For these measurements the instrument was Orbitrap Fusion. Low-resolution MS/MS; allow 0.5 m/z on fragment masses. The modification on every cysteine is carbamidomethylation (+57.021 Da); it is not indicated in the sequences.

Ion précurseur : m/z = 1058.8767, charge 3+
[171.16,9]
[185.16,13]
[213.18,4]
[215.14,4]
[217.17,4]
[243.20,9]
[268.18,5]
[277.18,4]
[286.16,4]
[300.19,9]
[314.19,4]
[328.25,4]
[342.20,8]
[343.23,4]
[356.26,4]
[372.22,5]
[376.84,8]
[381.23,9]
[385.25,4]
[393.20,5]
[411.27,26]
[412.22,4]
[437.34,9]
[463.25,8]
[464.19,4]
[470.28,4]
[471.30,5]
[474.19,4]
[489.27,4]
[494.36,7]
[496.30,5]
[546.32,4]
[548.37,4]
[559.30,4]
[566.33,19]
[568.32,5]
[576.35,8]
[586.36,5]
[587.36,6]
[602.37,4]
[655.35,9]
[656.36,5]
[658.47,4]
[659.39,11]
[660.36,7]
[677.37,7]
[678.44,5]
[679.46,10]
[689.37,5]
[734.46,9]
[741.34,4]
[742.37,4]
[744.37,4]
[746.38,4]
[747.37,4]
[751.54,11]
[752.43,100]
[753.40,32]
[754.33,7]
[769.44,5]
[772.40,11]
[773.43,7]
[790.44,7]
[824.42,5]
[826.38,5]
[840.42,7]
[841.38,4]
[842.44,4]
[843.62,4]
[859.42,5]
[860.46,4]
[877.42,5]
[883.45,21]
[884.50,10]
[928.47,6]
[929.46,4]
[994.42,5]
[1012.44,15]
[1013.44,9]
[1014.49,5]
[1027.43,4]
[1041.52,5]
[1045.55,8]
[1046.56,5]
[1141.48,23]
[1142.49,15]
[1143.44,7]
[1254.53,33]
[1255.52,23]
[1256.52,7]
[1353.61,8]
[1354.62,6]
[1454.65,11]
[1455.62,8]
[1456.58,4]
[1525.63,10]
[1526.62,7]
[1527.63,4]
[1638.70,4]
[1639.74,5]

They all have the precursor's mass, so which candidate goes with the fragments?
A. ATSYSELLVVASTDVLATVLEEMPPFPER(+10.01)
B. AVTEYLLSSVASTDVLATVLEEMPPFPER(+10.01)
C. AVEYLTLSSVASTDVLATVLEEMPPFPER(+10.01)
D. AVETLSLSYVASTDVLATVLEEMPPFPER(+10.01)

Option C: AVEYLTLSSVASTDVLATVLEEMPPFPER(+10.01). The number of matched b and y ions is 16 for A, 19 for B, 22 for C and 18 for D.

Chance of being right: 99%
Assignments:
b2 171.16
y1 185.16
b3 300.19
y2 314.19
y6 2+ 376.84
y3-H2O 393.20
y3 411.27
y3 13C 412.22
b4 463.25
b5 576.35
y5 655.35
y5 13C 656.36
b6-H2O 659.39
b6 677.37
y6-H2O 734.46
y6 752.43
y6 13C 753.40
b7-H2O 772.40
b7-H2O 13C 773.43
b7 790.44
b8-H2O 859.42
b8 877.42
y7 883.45
y7 13C 884.50
y8 1012.44
y8 13C 1013.44
b10-H2O 1045.55
b10-H2O 13C 1046.56
y9 1141.48
y9 13C 1142.49
y10 1254.53
y10 13C 1255.52
y11 1353.61
y11 13C 1354.62
y12 1454.65
y12 13C 1455.62
y13 1525.63
y13 13C 1526.62